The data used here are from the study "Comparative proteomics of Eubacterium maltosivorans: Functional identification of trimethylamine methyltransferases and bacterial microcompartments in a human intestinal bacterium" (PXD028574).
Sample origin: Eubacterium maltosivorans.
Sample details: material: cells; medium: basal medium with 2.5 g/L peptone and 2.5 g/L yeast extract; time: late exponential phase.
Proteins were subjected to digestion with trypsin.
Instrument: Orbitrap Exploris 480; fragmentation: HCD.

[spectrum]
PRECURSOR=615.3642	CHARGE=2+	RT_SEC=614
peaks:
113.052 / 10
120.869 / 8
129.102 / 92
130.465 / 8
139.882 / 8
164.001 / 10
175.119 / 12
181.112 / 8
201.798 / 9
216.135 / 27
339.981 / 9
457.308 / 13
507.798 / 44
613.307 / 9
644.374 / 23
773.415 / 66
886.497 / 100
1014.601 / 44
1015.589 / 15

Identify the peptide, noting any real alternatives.
SKKLEEINLR
Confidence: 99%

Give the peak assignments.
886.497 [y7] | 773.415 [y6] | 1014.601 [y8] | 507.798 [y8(2+)] | 216.135 [b2] | 644.374 [y5] | 457.308 [b4] | 175.119 [y1]

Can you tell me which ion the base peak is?
The peak at m/z 886.497 is the ion y7, which here means the last 7 residues (LEEINLR), charge 1+.

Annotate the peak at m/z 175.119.
Assignment for m/z 175.119: y1, i.e. the last residue (R), charge 1+.